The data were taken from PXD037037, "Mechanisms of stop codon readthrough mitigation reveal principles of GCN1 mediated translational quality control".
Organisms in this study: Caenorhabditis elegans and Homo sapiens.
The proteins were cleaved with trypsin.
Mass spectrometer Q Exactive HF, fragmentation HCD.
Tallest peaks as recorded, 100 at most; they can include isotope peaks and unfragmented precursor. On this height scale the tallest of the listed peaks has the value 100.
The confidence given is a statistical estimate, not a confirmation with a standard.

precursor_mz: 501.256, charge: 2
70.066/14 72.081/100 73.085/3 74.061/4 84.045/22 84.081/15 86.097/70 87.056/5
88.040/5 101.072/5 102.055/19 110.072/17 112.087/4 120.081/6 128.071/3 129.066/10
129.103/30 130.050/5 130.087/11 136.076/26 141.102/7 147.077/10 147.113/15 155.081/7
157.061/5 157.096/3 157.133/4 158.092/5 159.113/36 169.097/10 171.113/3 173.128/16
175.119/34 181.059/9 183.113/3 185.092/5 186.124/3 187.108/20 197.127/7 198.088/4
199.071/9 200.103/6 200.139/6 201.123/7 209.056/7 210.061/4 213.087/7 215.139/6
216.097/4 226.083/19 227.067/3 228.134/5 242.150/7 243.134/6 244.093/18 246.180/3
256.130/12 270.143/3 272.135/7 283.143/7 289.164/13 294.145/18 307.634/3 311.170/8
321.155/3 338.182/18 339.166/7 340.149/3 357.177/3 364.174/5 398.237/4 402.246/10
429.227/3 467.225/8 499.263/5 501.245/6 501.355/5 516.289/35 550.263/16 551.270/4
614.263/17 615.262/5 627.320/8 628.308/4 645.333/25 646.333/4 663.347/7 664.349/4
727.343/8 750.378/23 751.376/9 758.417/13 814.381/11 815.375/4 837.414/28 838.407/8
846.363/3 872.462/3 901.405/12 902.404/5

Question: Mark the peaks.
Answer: 175.12 (y1), 289.16 (y2), 402.25 (y3), 516.29 (y4), 645.33 (y5), 758.42 (y6), 872.46 (y7), 244.09 (b2), 357.18 (b3), 158.09 (y1-17), 272.14 (y2-17), 499.26 (y4-17), 627.32 (y5-18), 628.31 (y5-17), 226.08 (b2-18), 227.07 (b2-17), 339.17 (b3-18), 340.15 (b3-17), 102.06 (a1), 216.10 (a2), 84.05 (imm(E-18)), 86.10 (imm(L/I)), 87.06 (imm(N)), 112.09 (imm(R-17)), 646.33 (y5 iso1)

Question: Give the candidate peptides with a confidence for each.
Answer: ENLENLNR (99%)
Likely interfering peptide: VSSLM[+15.9949]EYR [z=2] - 187.11 (b2), 338.18 (y2), 467.23 (y3), 614.26 (y4), 727.34 (y5), 814.38 (y6), 901.41 (y7)